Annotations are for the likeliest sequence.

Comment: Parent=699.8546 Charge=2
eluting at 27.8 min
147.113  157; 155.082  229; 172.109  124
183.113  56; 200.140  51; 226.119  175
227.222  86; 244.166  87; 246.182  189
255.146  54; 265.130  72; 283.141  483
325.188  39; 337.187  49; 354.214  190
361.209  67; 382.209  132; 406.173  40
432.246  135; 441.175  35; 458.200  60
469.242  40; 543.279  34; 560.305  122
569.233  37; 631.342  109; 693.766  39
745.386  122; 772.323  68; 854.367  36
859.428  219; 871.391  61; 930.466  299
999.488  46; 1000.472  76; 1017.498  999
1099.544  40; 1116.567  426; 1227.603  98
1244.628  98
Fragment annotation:
147.113 → y1
246.182 → y2
361.209 → y3
432.246 → y4
560.305 → y5
631.342 → y6
745.386 → y7
859.428 → y8
930.466 → y9
1017.498 → y10
1116.567 → y11
1244.628 → y12
155.082 → b2
283.141 → b3
382.209 → b4
469.242 → b5
543.279 → y5-NH3
999.488 → y10-H2O
1000.472 → y10-NH3
1099.544 → y11-NH3
1227.603 → y12-NH3
265.130 → b3-H2O
255.146 → a3
354.214 → a4
226.119 → internal PQ
325.188 → internal PQV
Matches:
1. GPQVSANNAQADVK: 0.99
PTMs: none | Elemental formula: C57H95N19O22 | Explained intensity: 85% | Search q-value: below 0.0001 | Source protein: Unconventional myosin-VI (myo6a, A0A8M9PH95) | Species: Danio rerio | Residues whose order the peaks leave open: G1-P2

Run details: Organism: Danio rerio. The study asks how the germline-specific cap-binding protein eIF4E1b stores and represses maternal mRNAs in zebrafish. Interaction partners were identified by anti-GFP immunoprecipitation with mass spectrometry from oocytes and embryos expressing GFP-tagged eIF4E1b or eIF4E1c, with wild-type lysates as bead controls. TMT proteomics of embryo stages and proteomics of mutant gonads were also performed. Peptides were generated by digestion with trypsin. Frag. method: HCD.